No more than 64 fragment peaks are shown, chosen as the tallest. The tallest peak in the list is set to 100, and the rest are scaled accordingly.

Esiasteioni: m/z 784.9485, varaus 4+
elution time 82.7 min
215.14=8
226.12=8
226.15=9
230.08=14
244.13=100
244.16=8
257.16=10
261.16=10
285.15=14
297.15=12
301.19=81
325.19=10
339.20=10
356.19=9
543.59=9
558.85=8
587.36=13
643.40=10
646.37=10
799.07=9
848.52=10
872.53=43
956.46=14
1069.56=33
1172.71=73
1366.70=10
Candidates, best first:
* NDEELNKLLGGVTIAAGGVLPNIH[+57.0215]AILLPK 0.35
Fragment assignments: 1172.71 = y10, 1069.56 = b9, 230.08 = b2, 956.46 = b8, 285.15 = internal-AGGV, 1366.70 = b13-NH3, 848.52 = y7, 325.19 = internal-LPN, 643.40 = y11²⁺, 226.15 = y2-H2O, 244.16 = y2

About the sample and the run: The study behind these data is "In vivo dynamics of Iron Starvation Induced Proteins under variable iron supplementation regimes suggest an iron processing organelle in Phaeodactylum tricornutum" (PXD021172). Biological source: Phaeodactylum tricornutum. Sample details: material: cells. The enzyme used for digestion was trypsin. The mass spectrometer was Q Exactive Plus.